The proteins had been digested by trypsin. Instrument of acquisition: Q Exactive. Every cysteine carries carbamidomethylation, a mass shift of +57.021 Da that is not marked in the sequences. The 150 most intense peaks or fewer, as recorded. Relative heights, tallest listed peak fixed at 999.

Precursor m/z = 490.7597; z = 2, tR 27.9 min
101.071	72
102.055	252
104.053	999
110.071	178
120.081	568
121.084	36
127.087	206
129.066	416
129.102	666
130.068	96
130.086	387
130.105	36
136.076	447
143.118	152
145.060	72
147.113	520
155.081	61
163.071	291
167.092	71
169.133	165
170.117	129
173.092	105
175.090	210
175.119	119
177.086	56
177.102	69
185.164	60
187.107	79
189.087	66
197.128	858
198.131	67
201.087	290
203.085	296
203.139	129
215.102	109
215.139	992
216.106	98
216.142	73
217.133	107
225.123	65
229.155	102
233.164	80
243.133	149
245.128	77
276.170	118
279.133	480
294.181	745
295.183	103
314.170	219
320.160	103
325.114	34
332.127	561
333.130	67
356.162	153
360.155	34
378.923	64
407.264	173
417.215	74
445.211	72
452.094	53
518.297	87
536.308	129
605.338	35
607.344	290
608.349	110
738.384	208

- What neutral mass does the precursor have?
  In daltons, 979.505, from (m/z − 1.00728) × 2.

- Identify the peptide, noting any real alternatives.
  EIMAEIFK - 0.99

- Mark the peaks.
  102.055  a(1)
104.053  imm. M
120.081  imm. F
121.084  imm. F M+1
129.102  y(1)-H2O
130.086  y(1)-NH3
130.105  y(1)-H2O M+1
147.113  y(1)
173.092  int AE-CO
175.090  int MA-CO
201.087  int AE
203.085  int MA
215.139  a(2)
216.142  a(2) M+1
225.123  b(2)-H2O
243.133  b(2)
276.170  y(2)-H2O
294.181  y(2)
295.183  y(2) M+1
314.170  int AEI
332.127  int MAE
333.130  int MAE M+1
356.162  b(3)-H2O
407.264  y(3)
417.215  a(4)
445.211  b(4)
518.297  y(4)-H2O
536.308  y(4)
607.344  y(5)
608.349  y(5) M+1
738.384  y(6)

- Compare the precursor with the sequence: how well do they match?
  The calculated value is m/z 490.7597, and the resulting error is 0.0 ppm.

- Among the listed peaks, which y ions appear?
  y1, y2, y3, y4, y5 and y6.

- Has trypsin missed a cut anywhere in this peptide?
  Zero missed sites.